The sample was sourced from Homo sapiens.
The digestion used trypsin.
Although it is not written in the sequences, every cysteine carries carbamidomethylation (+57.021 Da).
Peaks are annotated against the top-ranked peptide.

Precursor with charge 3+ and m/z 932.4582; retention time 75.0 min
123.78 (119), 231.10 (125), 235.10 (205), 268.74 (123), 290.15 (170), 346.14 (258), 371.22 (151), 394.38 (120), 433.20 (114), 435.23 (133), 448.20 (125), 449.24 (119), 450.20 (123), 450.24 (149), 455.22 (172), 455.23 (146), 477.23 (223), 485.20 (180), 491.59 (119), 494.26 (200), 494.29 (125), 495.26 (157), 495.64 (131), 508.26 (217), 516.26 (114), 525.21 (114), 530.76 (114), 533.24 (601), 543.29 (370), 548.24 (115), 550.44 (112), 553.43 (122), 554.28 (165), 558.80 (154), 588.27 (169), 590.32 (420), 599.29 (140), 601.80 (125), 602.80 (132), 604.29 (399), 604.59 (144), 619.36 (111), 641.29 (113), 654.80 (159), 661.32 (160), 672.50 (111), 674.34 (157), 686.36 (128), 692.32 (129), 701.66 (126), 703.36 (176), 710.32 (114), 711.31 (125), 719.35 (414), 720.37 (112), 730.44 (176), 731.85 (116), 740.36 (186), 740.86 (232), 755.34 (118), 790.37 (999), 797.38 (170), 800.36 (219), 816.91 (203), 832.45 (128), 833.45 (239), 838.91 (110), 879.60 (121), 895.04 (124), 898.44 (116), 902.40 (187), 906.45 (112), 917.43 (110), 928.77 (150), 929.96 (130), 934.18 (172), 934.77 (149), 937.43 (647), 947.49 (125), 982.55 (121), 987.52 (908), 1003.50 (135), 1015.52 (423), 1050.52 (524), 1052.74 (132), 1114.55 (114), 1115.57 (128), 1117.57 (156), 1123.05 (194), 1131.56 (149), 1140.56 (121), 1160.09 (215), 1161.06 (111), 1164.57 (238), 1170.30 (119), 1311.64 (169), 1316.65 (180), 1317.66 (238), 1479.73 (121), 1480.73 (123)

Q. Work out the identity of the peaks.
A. 235.10 [a2], 290.15 [y2], 346.14 [b3-18], 477.23 [b4], 533.24 [y4], 543.29 [int PAFNL], 590.32 [b5], 604.29 [y5], 719.35 [b6], 731.85 [y12-17^2], 740.36 [y12^2], 740.86 [y12^2 M+1], 790.37 [y6], 797.38 [y13^2], 832.45 [b7], 937.43 [y7], 1050.52 [y8], 1114.55 [b10-17], 1131.56 [b10], 1160.09 [y20^2], 1164.57 [y9], 1311.64 [y10], 1316.65 [b12], 1479.73 [y12], 1480.73 [y12 M+1]

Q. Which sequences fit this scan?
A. DFTLLELNNAANPAFNLFWAGWDR
Chance of being right: 99%